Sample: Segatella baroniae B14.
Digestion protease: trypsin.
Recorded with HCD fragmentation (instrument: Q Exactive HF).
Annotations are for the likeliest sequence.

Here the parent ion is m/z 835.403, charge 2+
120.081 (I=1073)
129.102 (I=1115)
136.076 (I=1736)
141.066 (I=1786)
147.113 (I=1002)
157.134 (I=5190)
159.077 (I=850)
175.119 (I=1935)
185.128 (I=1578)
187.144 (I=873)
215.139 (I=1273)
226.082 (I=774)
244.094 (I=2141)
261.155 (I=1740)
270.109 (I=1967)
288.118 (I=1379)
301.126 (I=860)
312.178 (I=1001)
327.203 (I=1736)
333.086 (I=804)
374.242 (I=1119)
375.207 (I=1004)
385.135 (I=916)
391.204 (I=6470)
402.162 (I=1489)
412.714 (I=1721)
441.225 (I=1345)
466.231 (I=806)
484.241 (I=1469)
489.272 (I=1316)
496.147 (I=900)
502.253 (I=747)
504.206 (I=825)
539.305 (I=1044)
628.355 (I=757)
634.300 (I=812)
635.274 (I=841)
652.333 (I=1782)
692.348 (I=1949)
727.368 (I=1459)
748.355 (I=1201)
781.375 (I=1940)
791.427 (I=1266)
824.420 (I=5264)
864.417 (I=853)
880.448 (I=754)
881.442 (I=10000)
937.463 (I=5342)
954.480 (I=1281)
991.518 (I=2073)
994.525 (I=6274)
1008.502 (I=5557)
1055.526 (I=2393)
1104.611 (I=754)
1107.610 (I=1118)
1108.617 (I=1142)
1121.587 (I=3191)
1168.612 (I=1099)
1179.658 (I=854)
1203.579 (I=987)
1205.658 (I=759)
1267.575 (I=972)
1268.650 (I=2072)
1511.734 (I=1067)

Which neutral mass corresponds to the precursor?
Neutral mass = 2 × (m/z − 1.00728) = 1668.791 Da.

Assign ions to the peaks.
immonium F (120.08), y1-H2O (129.10), immonium Y (136.08), b2-H2O (141.07), y1 (147.11), b2 (159.08), y2 (261.16), y3 (374.24), b4-NH3 (385.14), b4 (402.16), y4 (489.27), y5 (652.33), y6 (781.38), y7 (880.45), y8 (937.46), y9 (1008.50), y10 (1121.59), y11 (1268.65), y13 (1511.73)

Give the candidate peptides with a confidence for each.
#1 GTNEFLAGVEYDINK (0.90)
#2 GTENFLAGVEYDINK (0.10)
These differ by one swap of neighbours.
Apparently also in the isolation window: GTELTITYVGM(ox)IPMK [z=2] - b3 (288.12), y3 (375.21), b5 (502.25), y6 (692.35), y8 (954.48), y9 (1055.53), y10 (1168.61)